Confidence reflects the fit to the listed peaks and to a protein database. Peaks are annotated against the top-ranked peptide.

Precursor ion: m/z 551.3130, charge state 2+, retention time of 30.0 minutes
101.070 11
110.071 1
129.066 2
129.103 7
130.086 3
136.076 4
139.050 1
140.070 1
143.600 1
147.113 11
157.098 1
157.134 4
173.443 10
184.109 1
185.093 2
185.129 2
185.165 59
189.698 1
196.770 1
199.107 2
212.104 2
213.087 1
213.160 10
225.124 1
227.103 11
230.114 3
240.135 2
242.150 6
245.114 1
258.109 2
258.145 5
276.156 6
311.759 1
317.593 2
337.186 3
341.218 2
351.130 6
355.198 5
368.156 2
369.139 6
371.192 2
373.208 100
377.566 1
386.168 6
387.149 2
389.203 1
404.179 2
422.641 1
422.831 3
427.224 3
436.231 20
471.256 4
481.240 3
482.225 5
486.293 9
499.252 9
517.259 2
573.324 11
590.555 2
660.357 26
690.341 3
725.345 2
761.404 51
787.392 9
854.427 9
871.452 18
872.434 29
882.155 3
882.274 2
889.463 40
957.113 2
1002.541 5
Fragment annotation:
y(1)	147.113
y(2)	276.156
y(3)	373.208
y(4)	486.293
y(5)	573.324
y(6)	660.357
y(7)	761.404
y(8)	889.463
y(9)	1002.541
b(2)	213.160
b(3)	341.218
y(1)-H2O	129.103
y(1)-NH3	130.086
y(2)-H2O	258.145
y(3)-H2O	355.198
y(8)-H2O	871.452
y(8)-NH3	872.434
y(8)-H2O^2	436.231
a(2)	185.165
internal PE-CO	199.107
internal QT-H2O	212.104
internal PE	227.103
internal QT	230.114
internal IQ	242.150
internal TSSL	389.203
internal QTSS	404.179
imm(Q)	101.070
Proposed peptide: VIQTSSLPEK
Est. probability: 99%
PTMs: none | Formula: C48H84N12O17 | Calculated mass: 1100.6077 Da | Precursor error: +3.4 ppm | Bond coverage: 9 of 9 | Source protein: Leucine-rich repeat-containing protein 49 (LRRC49, Q8IUZ0) | Organism: Homo sapiens

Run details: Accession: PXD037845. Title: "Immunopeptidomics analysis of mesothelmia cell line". Taxonomy: Homo sapiens. Enzyme field: none; sample not digested. Measured on Orbitrap Fusion.